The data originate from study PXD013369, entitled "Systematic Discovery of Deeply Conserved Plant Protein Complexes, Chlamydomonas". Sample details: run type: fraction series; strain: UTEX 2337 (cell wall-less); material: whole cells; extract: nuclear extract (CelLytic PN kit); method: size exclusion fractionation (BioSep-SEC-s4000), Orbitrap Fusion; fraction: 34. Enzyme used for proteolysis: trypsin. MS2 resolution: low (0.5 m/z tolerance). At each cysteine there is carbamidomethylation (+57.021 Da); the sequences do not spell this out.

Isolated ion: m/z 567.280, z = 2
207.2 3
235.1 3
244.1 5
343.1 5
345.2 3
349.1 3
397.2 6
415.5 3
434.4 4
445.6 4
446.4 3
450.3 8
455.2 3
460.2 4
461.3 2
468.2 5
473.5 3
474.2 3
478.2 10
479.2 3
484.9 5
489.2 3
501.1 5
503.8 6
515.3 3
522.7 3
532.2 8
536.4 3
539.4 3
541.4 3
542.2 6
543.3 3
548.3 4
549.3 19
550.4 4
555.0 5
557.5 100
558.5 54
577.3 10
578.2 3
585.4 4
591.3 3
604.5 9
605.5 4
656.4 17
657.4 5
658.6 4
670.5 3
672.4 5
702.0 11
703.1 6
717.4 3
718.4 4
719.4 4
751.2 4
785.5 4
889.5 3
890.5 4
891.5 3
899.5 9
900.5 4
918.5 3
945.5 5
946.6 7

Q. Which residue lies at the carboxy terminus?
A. R (arginine).

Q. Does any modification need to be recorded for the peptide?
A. No modifications to list.

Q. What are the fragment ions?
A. a2 207.2, b2 235.1, y3 345.2, b3 349.1, b4 478.2, b4 M+1 479.2, y5-H2O 539.4, a5 549.3, y5 557.5, b5 577.3, b5 M+1 578.2, y6 656.4, y6 M+1 657.4, y7 785.5, y8 899.5, y8 M+1 900.5

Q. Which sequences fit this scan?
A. YANEVPDLGR, 99%

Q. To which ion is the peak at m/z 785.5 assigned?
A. The ion at m/z 785.5 is y7, corresponding to the last 7 residues (EVPDLGR), charge 1+.

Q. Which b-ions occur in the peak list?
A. b2, b3, b4 and b5.

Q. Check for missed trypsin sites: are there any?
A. No missed sites.

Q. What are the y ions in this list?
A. y3, y5, y6, y7 and y8.